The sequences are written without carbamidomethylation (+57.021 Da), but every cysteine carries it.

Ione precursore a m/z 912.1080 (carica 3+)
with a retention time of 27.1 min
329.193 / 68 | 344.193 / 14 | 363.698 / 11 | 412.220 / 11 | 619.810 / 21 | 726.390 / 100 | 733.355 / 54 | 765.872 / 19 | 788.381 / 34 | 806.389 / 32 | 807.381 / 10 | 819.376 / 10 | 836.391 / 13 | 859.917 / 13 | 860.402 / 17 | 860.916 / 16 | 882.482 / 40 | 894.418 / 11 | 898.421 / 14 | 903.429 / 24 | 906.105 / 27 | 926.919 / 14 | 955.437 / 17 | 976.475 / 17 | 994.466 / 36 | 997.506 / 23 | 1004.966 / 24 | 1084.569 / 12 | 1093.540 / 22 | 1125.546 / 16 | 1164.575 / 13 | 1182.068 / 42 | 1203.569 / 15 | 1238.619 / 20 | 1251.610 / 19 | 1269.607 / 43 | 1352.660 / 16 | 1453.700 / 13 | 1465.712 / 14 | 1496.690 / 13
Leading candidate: [+42.0106]-IACQNPGKQNQTTSAVSTPASSETSK
P(correct): 0.90
Chemical formula: C110H184N34O45S
Error: +5.3 ppm
Intensity explained: 38%
Bond coverage: 9 of 25
Protein match: E3 SUMO-protein ligase RanBP2 (RANBP2, P49792)
Organism: Homo sapiens
Neutral mass: 2733.302 Da
Ions assigned:
329.193 / 68 [unknown] | 344.193 / 14 [unknown] | 363.698 / 11 [unknown] | 412.220 / 11 [unknown] | 619.810 / 21 [unknown] | 726.390 / 100 [unknown] | 733.355 / 54 [b13-H2O²⁺] | 765.872 / 19 [unknown] | 788.381 / 34 [y8-H2O] | 806.389 / 32 [y8] | 807.381 / 10 [unknown] | 819.376 / 10 [unknown] | 836.391 / 13 [unknown] | 859.917 / 13 [unknown] | 860.402 / 17 [y25³⁺] | 860.916 / 16 [unknown] | 882.482 / 40 [unknown] | 894.418 / 11 [b8-NH3] | 898.421 / 14 [unknown] | 903.429 / 24 [y18-H2O²⁺] | 906.105 / 27 [precursor-H2O³⁺] | 926.919 / 14 [unknown] | 955.437 / 17 [unknown] | 976.475 / 17 [y19²⁺] | 994.466 / 36 [y10] | 997.506 / 23 [unknown] | 1004.966 / 24 [b19-NH3²⁺] | 1084.569 / 12 [unknown] | 1093.540 / 22 [y11] | 1125.546 / 16 [unknown] | 1164.575 / 13 [y12] | 1182.068 / 42 [unknown] | 1203.569 / 15 [unknown] | 1238.619 / 20 [unknown] | 1251.610 / 19 [y13] | 1269.607 / 43 [unknown] | 1352.660 / 16 [y14] | 1453.700 / 13 [y15] | 1465.712 / 14 [unknown] | 1496.690 / 13 [unknown]

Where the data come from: Sample from Homo sapiens. Experimental condition: material: lung tissue; clinical group: lung adenocarcinoma tumor; method: nanoLC-MS/MS, Q Exactive Plus, data-dependent, label-free. Fragmentation was carried out by HCD.